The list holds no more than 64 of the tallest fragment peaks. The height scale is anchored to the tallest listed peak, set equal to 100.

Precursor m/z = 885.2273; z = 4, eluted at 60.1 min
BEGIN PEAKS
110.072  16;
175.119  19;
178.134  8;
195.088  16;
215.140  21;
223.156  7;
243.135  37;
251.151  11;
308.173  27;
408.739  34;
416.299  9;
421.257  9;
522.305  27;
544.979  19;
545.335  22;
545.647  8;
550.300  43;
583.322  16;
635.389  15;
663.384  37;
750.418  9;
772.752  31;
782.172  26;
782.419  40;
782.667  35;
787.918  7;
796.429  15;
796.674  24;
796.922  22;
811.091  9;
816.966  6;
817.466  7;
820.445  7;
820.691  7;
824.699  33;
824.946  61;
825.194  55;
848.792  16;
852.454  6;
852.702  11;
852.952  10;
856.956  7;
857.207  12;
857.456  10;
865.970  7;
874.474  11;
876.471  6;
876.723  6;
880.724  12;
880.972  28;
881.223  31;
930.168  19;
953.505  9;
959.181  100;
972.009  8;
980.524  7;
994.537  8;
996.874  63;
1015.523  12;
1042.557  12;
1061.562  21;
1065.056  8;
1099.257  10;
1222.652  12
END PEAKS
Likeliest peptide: LELGHLSMLLDVAVSPDDRFILTADRDEKIR (prob. 0.99)
Formula: C155H257N43O49S
Monoisotopic mass: 3536.8661 Da
Error: +4.0 ppm
Intensity explained: 83%
Bond coverage: 16 of 30
Order taken from the database: M8-L9, V12-S15, P16-D17, R19-D25, R26-E28, K29-I30
What each peak is:
959.181  y25+++
996.874  y26+++
824.946  y29++++ iso1
825.194  y29++++ iso2
550.300  b5+
243.135  b2+
663.384  b6+
408.739  y6++
824.699  y29++++
772.752  y20+++
881.223  precursor-NH3++++ iso1
880.972  precursor-NH3++++
308.173  int. LGH
522.305  a5+
796.674  y28++++ iso1
796.922  y28++++ iso2
1061.562  y28+++
215.140  a2+
544.979  y13+++
930.168  y24+++
175.119  y1+
848.792  y22+++
583.322  y14+++
110.072  immonium H
195.088  int. GH
635.389  a6+
796.429  y28++++
857.207  y30++++ iso1
880.724  precursor-H2O++++
1042.557  y27+++
1015.523  y17-NH3++
1222.652  b11+
874.474  y14++
251.151  int. HL
1099.257  y29+++
857.456  y30++++ iso2
811.091  y21+++
421.257  int. LGHL
416.299  y3+
750.418  b7+
972.009  y16-NH3++
1065.056  y18-NH3++
994.537  b9+
817.466  y13++ iso1
980.524  y16++
856.956  y30++++
865.970  y14-NH3++
223.156  int. HL-CO
816.966  y13++

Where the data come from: Sample organism: Homo sapiens. Digest: trypsin. Ions fragmented via HCD.